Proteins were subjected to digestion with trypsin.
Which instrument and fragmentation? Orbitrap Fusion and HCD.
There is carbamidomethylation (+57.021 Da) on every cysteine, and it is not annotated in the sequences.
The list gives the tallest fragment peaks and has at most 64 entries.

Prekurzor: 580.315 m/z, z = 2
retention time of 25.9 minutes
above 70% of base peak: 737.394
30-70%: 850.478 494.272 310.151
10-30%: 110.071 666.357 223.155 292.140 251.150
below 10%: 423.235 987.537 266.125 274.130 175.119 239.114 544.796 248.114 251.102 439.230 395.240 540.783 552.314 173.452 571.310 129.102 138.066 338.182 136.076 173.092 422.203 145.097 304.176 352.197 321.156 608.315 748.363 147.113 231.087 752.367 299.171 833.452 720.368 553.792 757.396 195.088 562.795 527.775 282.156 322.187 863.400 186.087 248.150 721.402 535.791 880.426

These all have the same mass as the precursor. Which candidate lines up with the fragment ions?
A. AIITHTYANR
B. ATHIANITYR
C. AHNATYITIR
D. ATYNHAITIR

Answer: B
b and y ions that find a matching peak: 2 for A, 15 for B, 2 for C and 5 for D.

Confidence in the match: confident, 99%
Labelled peaks: imm(H) = 110.071, imm(Y) = 136.076, a2 = 145.097, b2 = 173.092, y1 = 175.119, AN internal = 186.087, HI-CO internal = 223.155, TH internal = 239.114, HI internal = 251.150, a3 = 282.156, b3-H2O = 292.140, IAN internal = 299.171, b3 = 310.151, y2-NH3 = 321.156, HIA internal = 322.187, y2 = 338.182, b7-H2O++ = 352.197, a4 = 395.240, y3-NH3 = 422.203, b4 = 423.235, y3 = 439.230, b5 = 494.272, y9-H2O++ = 535.791, y9++ = 544.796, y4 = 552.314, precursor-H2O++ = 571.310, b6 = 608.315, y5 = 666.357, y6-NH3 = 720.368, b7 = 721.402, y6 = 737.394, y7-NH3 = 833.452, y7 = 850.478, y8 = 987.537